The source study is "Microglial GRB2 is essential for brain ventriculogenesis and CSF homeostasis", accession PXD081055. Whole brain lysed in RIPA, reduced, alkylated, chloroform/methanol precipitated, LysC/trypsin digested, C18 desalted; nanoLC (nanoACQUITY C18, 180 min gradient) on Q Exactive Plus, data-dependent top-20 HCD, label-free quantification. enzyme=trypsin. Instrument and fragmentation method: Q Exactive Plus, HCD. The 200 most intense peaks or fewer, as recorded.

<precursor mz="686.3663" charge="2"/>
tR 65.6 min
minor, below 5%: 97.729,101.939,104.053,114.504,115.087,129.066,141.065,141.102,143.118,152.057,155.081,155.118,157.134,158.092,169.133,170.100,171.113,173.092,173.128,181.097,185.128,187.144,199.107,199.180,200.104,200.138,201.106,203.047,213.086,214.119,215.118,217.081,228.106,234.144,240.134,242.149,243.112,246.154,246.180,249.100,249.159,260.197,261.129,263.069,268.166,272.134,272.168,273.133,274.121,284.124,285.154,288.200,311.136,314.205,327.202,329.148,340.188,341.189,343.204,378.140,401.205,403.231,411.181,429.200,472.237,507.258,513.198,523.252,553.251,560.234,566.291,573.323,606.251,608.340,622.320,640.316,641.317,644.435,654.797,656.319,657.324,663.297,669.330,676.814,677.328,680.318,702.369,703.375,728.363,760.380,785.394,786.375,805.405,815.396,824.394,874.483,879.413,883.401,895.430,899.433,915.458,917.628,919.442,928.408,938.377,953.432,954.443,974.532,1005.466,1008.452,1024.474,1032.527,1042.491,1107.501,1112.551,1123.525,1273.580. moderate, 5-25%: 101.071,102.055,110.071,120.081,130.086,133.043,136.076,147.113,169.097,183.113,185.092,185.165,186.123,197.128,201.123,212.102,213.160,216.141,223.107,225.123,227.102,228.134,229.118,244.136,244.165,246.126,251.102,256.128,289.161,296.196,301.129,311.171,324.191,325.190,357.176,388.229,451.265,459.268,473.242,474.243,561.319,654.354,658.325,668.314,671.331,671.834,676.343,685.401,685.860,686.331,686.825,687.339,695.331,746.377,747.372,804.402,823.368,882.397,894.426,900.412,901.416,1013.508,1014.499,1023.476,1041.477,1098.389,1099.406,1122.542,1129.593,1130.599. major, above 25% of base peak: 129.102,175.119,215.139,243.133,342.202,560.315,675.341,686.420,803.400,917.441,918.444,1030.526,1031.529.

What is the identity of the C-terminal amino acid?
Arginine, i.e. R.

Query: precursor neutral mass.
Result 1370.718 Da; calc: (m/z − 1.00728) × 2.

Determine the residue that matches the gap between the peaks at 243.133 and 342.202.
A difference of 99.069 is observed; it matches valine (V), residue mass 99.068.

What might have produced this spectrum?
- ELVLNGADTAVNR (99%)

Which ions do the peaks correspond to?
175.119 = y(1); 289.161 = y(2); 388.229 = y(3); 459.268 = y(4); 560.315 = y(5); 675.341 = y(6); 746.377 = y(7); 803.400 = y(8); 917.441 = y(9); 1030.526 = y(10); 1129.593 = y(11); 243.133 = b(2); 342.202 = b(3); 158.092 = y(1)-NH3; 272.134 = y(2)-NH3; 728.363 = y(7)-H2O; 785.394 = y(8)-H2O; 786.375 = y(8)-NH3; 899.433 = y(9)-H2O; 900.412 = y(9)-NH3; 1013.508 = y(10)-NH3; 507.258 = y(10)-NH3²⁺; 225.123 = b(2)-H2O; 324.191 = b(3)-H2O; 608.340 = b(6)-H2O; 102.055 = a(1); 215.139 = a(2); 314.205 = a(3); 101.071 = int. GA-CO; 129.066 = int. GA; 143.118 = int. AV-CO; 155.081 = int. TA-H2O; 171.113 = int. AV; 173.092 = int. TA; 185.165 = int. LV-CO; 186.123 = int. VN-CO; 200.138 = int. LN-CO; 213.160 = int. LV; 214.119 = int. VN; 217.081 = int. DT; 228.134 = int. LN; 285.154 = int. LNG; 327.202 = int. VLN; 216.141 = a(2) iso1; 244.136 = b(2) iso1; 343.204 = b(3) iso1; 561.319 = y(5) iso1; 676.343 = y(6) iso1; 804.402 = y(8) iso1; 805.405 = y(8) iso2; 901.416 = y(9)-NH3 iso1; 918.444 = y(9) iso1; 919.442 = y(9) iso2; 1031.529 = y(10) iso1; 1032.527 = y(10) iso2; 1130.599 = y(11) iso1

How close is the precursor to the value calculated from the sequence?
The calculated value is m/z 686.3650, and the resulting error is +1.9 ppm.

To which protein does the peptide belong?
Probable E3 ubiquitin-protein ligase HERC4 (Herc4, Q6PAV2), residues 878 to 890.

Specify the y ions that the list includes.
y1, y2, y3, y4, y5, y6, y7, y8, y9, y10 and y11.

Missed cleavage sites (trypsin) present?
None present.